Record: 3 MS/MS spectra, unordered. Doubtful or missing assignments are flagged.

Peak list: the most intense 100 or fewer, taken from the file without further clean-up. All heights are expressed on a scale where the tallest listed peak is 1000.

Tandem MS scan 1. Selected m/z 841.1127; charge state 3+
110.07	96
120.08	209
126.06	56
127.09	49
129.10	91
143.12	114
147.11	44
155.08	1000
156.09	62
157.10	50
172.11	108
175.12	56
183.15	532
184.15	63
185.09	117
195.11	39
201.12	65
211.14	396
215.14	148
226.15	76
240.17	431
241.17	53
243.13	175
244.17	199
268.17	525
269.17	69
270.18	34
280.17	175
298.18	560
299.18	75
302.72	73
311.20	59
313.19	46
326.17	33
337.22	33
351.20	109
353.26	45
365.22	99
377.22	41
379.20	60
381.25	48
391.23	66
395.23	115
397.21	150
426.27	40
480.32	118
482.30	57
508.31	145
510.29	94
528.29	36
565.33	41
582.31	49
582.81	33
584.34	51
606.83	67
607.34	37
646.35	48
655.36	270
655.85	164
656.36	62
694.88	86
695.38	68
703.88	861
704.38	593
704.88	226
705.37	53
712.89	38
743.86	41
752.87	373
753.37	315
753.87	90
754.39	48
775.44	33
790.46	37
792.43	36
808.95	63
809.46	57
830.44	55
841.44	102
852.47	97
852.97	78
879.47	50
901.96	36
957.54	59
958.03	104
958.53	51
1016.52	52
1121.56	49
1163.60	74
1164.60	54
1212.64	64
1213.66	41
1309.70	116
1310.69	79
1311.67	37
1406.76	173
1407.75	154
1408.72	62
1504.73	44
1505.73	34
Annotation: 147.11: y1 +K; 244.17: y2 +P; 1504.73: y14; 752.87: y14++; 243.13: b2 +LE; 397.21: b4 +PG; 510.29: b5 +I; 129.10: y1-H2O; 226.15: y2-H2O; 313.19: y3-H3PO4; 157.10: y3-H3PO4++; 426.27: y4-H3PO4; 584.34: y6-H3PO4; 879.47: y9-H3PO4; 1016.52: y10-H3PO4; 1212.64: y12-H3PO4; 606.83: y12-H3PO4++; 1309.70: y13-H3PO4; 655.36: y13-H3PO4++; 1406.76: y14-H3PO4; 703.88: y14-H3PO4++; 743.86: y14-H2O++; 808.95: y16-H3PO4++; 852.47: y17-H3PO4++; 957.54: y19-H3PO4++; 379.20: b4-H2O; 215.14: a2; 482.30: a5; 268.17: internal-PGI; 280.17: internal-PIS-H2O; 298.18: internal-PIS; 365.22: internal-PGIP; 381.25: internal-GIPI; 391.23: internal-PPPV; 395.23: internal-PISP; 508.31: internal-PISPL; 528.29: internal-PPPVH; 565.33: internal-PGIPIS; 110.07: Imm-H; 269.17: internal-PGI 13C; 299.18: internal-PIS 13C; 607.34: y12-H3PO4++ 13C; 655.85: y13-H3PO4++ 13C; 656.36: y13-H3PO4++ 13C2; 704.38: y14-H3PO4++ 13C; 704.88: y14-H3PO4++ 13C2; 753.37: y14++ 13C; 753.87: y14++ 13C2; 852.97: y17-H3PO4++ 13C; 958.03: y19-H3PO4++ 13C; 958.53: y19-H3PO4++ 13C2; 1505.73: y14 13C
Peptide candidates:
- LEPGIPISPLPPPVHSHASALS[Phospho]PK	almost certain

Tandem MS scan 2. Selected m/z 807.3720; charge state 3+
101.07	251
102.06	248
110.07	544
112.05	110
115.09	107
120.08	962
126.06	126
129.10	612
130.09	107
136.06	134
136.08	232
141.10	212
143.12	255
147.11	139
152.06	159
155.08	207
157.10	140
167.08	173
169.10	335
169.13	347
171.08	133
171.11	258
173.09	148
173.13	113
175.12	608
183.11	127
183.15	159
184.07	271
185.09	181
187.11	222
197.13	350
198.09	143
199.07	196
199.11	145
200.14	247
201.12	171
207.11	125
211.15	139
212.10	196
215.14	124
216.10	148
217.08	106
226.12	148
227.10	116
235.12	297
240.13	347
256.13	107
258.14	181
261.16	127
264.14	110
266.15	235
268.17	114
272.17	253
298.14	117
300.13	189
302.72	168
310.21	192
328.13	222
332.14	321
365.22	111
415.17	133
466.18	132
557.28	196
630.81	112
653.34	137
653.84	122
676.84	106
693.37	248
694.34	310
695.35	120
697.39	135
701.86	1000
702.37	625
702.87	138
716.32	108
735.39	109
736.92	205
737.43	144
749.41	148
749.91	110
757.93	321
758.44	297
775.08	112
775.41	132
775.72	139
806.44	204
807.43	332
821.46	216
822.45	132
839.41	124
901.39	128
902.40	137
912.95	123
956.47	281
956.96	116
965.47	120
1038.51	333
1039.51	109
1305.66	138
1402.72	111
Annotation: 175.12: y1 +R; 557.28: y5; 694.34: y6 +H; 1038.51: y10; 1305.66: y13 +PAV; 653.34: y13++; 1402.72: y14 +P; 701.86: y14++; 216.10: b2 +QS; 198.09: b2-H2O; 199.07: b2-NH3; 101.07: a1; 240.13: internal-AVS-H2O; 258.14: internal-AVS; 266.15: internal-PPA; 268.17: internal-PAV; 365.22: internal-PPAV; 110.07: Imm-H; 120.08: Imm-F; 653.84: y13++ 13C; 695.35: y6 13C; 702.37: y14++ 13C; 702.87: y14++ 13C2; 1039.51: y10 13C
Peptide candidates:
- QSFSS[Phospho]VSSQPPAVSSAVHGHSTR	less likely
- QSFS[Phospho]SVSSQPPAVSSAVHGHSTR	less likely
- QSFSSVS[Phospho]SQPPAVSSAVHGHSTR	less likely
- QSFSSVSS[Phospho]QPPAVSSAVHGHSTR	less likely

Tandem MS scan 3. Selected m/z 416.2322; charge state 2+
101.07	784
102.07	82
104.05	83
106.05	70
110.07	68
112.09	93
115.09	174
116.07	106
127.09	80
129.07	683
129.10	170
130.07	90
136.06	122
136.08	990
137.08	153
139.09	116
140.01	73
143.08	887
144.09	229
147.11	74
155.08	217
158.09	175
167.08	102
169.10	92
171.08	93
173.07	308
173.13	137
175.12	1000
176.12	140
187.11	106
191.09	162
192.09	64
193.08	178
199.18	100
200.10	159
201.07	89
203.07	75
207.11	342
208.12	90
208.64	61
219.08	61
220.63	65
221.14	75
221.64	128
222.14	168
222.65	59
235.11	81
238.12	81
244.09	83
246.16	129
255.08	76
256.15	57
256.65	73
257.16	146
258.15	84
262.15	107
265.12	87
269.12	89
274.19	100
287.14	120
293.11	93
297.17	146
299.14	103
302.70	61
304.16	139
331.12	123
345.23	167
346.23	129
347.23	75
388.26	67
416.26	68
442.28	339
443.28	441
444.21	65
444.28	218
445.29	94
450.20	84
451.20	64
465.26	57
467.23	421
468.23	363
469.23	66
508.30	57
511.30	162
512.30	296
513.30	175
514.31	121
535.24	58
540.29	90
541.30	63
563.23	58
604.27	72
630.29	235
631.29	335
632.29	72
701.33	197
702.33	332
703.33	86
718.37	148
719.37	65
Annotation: 147.11: y1 +K; 388.26: y3 +LQ; 718.37: y6 +SDQ; 444.21: b4; 129.10: y1-H2O; 257.16: y2-H2O; 258.15: y2-NH3; 173.13: a2; 101.07: Imm-Q; 102.07: Imm-Q 13C; 719.37: y6 13C
Peptide candidates:
- ISDQLQK	highly likely

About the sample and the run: Organism: Neurospora crassa. Proteins were proteolysed with trypsin. MS used: Q Exactive.